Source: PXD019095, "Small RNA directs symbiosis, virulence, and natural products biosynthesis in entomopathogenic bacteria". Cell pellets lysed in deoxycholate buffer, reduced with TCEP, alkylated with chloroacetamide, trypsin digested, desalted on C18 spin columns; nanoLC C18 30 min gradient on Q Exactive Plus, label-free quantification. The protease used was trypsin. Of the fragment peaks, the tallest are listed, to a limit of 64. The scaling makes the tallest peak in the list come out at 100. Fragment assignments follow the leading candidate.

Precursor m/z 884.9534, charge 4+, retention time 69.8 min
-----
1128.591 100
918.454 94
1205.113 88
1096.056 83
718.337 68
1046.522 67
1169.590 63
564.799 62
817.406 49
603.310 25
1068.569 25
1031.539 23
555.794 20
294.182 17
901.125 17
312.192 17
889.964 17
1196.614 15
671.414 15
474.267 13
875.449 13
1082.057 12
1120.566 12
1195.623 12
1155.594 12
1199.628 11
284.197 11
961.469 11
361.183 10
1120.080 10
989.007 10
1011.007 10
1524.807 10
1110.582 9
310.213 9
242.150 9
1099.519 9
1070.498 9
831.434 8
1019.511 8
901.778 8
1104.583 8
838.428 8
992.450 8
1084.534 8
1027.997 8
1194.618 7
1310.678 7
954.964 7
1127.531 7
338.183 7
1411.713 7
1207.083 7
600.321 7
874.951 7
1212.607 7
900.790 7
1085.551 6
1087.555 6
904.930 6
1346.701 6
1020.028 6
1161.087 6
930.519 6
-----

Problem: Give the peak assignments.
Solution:
284.197	b3
294.182	internal PLT-H2O
312.192	internal PLT
338.183	internal LHS
361.183	y3
474.267	y4
555.794	y10-H2O^2+
564.799	y10^2+
600.321	y11^2+
603.310	y5
718.337	y6
817.406	y7
831.434	b16^2+
874.951	b17^2+
875.449	b17^2+ 13C
918.454	y8
989.007	b19^2+
1031.539	y9
1046.522	b20^2+
1096.056	b21^2+
1110.582	y10-H2O
1128.591	y10
1169.590	b22^2+
1199.628	y11
1205.113	b23^2+
1346.701	y12
1411.713	b14
1524.807	b15

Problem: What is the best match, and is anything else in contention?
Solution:
- AVLAESIAQADRGELHSIDDVFAPLTVDELEGR (confidence 99%)

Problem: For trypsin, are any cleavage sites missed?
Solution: The peptide has 1, after R12.

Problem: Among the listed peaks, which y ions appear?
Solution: y3, y4, y5, y6, y7, y8, y9, y10, y11 and y12.